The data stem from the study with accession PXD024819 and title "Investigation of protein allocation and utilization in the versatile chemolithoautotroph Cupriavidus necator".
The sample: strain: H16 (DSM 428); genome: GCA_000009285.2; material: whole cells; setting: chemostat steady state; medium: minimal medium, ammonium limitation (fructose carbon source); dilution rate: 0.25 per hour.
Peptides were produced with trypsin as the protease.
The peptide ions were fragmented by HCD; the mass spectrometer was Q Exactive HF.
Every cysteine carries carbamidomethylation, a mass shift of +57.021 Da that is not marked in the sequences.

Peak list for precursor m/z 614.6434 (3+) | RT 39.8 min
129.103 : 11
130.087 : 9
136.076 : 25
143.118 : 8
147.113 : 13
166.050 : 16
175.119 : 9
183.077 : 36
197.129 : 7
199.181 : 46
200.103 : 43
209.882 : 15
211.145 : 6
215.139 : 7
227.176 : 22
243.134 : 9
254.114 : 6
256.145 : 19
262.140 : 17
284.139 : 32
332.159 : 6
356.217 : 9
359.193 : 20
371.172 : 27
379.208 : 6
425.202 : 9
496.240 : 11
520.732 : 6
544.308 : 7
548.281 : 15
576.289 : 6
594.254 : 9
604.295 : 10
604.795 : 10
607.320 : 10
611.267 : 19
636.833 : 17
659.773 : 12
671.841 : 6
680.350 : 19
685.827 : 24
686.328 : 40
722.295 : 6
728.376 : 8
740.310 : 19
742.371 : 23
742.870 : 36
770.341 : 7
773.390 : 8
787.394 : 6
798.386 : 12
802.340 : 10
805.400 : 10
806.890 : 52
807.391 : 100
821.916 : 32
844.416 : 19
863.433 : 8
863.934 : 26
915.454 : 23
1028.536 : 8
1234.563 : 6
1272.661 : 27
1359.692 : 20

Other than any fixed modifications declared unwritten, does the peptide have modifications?
No modifications to list.

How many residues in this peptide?
Number of residues: 17.

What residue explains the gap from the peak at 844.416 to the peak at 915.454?
Taking the difference yields 71.038, in agreement with alanine (A), residue mass 71.037.

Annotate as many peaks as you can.
* 129.103 = y1-H2O
* 130.087 = y1-NH3
* 147.113 = y1
* 183.077 = b2-NH3
* 200.103 = b2
* 262.140 = y2
* 332.159 = internal SPF
* 359.193 = y3
* 371.172 = internal PWS
* 544.308 = y5
* 548.281 = y15^3
* 636.833 = y12^2
* 671.841 = y13-NH3^2
* 680.350 = y13^2
* 728.376 = internal PWSPFI
* 742.371 = b14^2
* 742.870 = b14^2 isotope
* 773.390 = y14^2
* 787.394 = y7
* 821.916 = y15^2
* 844.416 = y8
* 915.454 = y9
* 1028.536 = y10
* 1272.661 = y12
* 1359.692 = y13

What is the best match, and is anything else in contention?
AQPWSPFIAGNEGKPDK
Certainty: 99%